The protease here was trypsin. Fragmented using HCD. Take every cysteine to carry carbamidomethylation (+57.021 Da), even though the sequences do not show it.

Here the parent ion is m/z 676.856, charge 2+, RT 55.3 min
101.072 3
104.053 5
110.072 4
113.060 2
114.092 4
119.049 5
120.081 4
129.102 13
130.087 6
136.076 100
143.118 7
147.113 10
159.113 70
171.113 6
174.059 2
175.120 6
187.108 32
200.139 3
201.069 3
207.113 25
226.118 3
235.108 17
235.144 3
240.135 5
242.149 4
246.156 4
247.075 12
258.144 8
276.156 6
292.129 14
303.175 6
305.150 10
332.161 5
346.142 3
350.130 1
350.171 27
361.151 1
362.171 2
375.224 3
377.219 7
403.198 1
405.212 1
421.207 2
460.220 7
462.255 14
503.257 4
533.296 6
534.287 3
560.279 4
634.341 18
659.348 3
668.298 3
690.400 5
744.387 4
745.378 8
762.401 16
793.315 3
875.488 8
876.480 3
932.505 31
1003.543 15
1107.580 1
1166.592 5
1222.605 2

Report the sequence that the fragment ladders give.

Precursor record: m/z 676.856 | charge 2+ | neutral mass 1351.697 Da.

With water plus a proton (19.018) as the starting point, the y ladder from the C-terminus reads:
y1 147.113: +128.095 = K
y2 276.156: +129.043 = E
y3 375.224: +99.068 = V
y4 462.255: +87.031 = S
y5 533.296: +71.041 = A
y6 634.341: +101.045 = T
y7 762.401: +128.060 = Q
y8 875.488: +113.087 = L/I
y9 932.505: +57.017 = G
y10 1003.543: +71.038 = A
Step from the final y ion to the whole peptide (MH+): 349.16 = possibly W + Y (order not shown)

In the b series, reading runs from the N-terminus and begins at a proton (1.007):
b2 187.108: +186.101 = possibly S + V (order not shown)
b3 350.171: +163.063 = Y
b4 421.207: +71.036 = A

What the steps support is (186.101 Da)YAGLQTASVEK; they leave the rest open. I and L are not distinguished.

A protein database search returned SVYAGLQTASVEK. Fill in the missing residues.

186.101 = SV (calculated 186.100)
Peptide mass: 1351.698 Da (calculated).

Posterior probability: 99%
Annotated peaks: {"101.072": "immonium Q", "129.102": "y1-H2O+", "130.087": "y1-NH3+", "136.076": "immonium Y", "143.118": "int(GL-CO)", "147.113": "y1+", "159.113": "a2+", "171.113": "int(GL)", "187.108": "b2+", "207.113": "int(YA-CO)", "235.108": "int(YA)", "242.149": "int(LQ)", "258.144": "y2-H2O+", "276.156": "y2+", "292.129": "int(YAG)", "332.161": "b3-H2O+", "350.171": "b3+", "375.224": "y3+", "403.198": "b4-H2O+", "405.212": "int(YAGL)", "421.207": "b4+", "460.220": "b5-H2O+", "462.255": "y4+", "533.296": "y5+", "634.341": "y6+", "744.387": "y7-H2O+", "745.378": "y7-NH3+", "762.401": "y7+", "875.488": "y8+", "932.505": "y9+", "1003.543": "y10+"}